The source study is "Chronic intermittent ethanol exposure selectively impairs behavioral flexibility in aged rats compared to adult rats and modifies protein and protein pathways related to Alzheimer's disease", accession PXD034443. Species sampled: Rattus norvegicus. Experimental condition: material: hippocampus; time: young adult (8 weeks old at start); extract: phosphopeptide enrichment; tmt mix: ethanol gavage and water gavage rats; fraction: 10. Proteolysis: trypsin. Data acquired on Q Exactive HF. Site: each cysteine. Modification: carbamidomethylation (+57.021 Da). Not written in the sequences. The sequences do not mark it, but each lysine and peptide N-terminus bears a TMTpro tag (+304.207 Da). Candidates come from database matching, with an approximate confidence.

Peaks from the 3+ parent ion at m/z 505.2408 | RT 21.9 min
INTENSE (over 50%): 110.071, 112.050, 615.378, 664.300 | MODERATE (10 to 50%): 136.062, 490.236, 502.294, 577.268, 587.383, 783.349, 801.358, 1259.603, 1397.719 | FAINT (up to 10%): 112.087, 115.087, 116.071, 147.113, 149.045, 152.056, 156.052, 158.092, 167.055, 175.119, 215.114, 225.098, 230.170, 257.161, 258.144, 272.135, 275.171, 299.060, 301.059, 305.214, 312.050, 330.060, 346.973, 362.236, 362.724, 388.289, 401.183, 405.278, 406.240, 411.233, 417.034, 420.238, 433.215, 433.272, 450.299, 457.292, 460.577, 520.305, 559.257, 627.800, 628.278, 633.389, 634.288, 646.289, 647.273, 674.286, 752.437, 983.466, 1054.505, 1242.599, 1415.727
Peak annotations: 175.12 [y1 +R], 433.22 [y5], 490.24 [y6 +G], 577.27 [y7 +S], 664.30 [y8 +S], 801.36 [y9 +H], 401.18 [y9^2+], 362.24 [b1 +G], 433.27 [b2 +A], 158.09 [y1-17], 215.11 [y2-17], 272.14 [y3-17], 559.26 [y7-18], 646.29 [y8-18], 647.27 [y8-17], 783.35 [y9-18], 983.47 [y11-98], 1054.51 [y12-98], 502.29 [b3-98], 615.38 [b4-98], 752.44 [b5-98], 420.24 [b6-98^2+], 405.28 [a2], 225.10 [int. HS], 110.07 [Imm-H], 112.09 [Imm-R-17], 305.21 [whole tag]
Rank 1: GAS(+79.97)LHSSGGSGGR, confident, 99%
Modified residues: phosphorylation on S3; Molecular formula: C51[13C]7H98N19[15N]2O24P; Precursor error: -0.1 ppm; Share of listed intensity explained: 59%; Bonds covered: 8 of 12; Protein match: Transmembrane and coiled-coil domain family 2 (Tmcc2, D3ZE26); Position in protein: 164-176; Species: Rattus norvegicus; Observed mass: 1512.701 Da; Order not shown by the fragments: S3-L4, G9-G12